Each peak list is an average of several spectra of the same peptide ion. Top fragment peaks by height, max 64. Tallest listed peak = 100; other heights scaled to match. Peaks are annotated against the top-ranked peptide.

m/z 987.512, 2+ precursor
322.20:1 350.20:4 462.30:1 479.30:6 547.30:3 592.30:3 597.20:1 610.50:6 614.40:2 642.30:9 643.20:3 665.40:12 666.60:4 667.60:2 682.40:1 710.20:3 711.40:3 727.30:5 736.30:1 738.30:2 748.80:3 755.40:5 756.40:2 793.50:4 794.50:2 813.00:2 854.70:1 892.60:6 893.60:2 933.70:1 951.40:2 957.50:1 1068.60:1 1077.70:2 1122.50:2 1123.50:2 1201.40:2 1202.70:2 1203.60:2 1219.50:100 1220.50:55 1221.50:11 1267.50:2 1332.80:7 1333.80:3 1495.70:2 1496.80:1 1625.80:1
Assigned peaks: 665.40 is y5; 793.50 is y6 +K; 892.60 is y7 +V; 1219.50 is y10 +PTE; 610.50 is y10²⁺; 1332.80 is y11 +I; 350.20 is b2 +YW; 479.30 is b3 +E; 642.30 is b4 +Y; 755.40 is b5 +I; 1202.70 is y10-NH3; 322.20 is a2; 614.40 is a4; 727.30 is a5; 643.20 is b4 iso1; 666.60 is y5 iso1; 756.40 is b5 iso1; 794.50 is y6 iso1; 893.60 is y7 iso1; 1203.60 is y10-NH3 iso1; 1220.50 is y10 iso1; 1333.80 is y11 iso1
Peptide candidates:
#1 YWEYIPTEVKPFFVR, 99%
Modified residues: none; Formula: C99H136N20O23; Theoretical neutral mass: 1973.0087 Da; Order not fixed by the main ion series: Y1-W2, P6-E8, P11-R15

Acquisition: Sample species: Escherichia coli. Ions fragmented via CID. The fragment scans are low resolution (about ±0.5 m/z).